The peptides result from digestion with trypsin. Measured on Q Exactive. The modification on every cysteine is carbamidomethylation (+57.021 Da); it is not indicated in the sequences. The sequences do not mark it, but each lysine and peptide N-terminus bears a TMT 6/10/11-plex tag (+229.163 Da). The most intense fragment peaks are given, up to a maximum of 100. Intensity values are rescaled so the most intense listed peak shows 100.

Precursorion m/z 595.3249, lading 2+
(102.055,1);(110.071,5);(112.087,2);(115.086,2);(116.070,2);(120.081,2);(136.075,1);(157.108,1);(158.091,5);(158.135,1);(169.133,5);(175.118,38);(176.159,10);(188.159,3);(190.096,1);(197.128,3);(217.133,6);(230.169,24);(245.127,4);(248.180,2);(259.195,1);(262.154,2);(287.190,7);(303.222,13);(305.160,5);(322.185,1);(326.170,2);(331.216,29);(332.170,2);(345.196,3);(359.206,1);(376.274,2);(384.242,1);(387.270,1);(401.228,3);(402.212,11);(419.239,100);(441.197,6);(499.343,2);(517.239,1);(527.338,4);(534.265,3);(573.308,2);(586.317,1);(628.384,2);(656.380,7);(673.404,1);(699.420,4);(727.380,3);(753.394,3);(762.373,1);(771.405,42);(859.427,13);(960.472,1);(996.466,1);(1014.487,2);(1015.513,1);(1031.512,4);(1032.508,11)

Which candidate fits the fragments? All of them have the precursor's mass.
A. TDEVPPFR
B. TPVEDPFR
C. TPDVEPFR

(B)
Matches (b and y ions) = 7 for A, 10 for B and 8 for C.

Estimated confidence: confident
Matched peaks:
| m/z | ion |
|---|---|
| 102.06 | imm E |
| 112.09 | imm R-NH3 |
| 120.08 | imm F |
| 157.11 | y1-H2O |
| 158.09 | y1-NH3 |
| 169.13 | internal PV-CO |
| 175.12 | y1 |
| 197.13 | internal PV |
| 217.13 | internal PF-CO |
| 230.17 | tag ion |
| 245.13 | internal PF |
| 303.22 | a1 |
| 305.16 | y2-NH3 |
| 322.19 | y2 |
| 326.17 | internal PVE |
| 331.22 | b1 |
| 401.23 | y3-H2O |
| 402.21 | y3-NH3 |
| 419.24 | y3 |
| 441.20 | internal PVED |
| 499.34 | a3 |
| 517.24 | y4-NH3 |
| 527.34 | b3 |
| 534.27 | y4 |
| 586.32 | p-H2O++ |
| 628.38 | a4 |
| 656.38 | b4 |
| 753.39 | b5-H2O |
| 762.37 | y6 |
| 771.41 | b5 |
| 859.43 | y7 |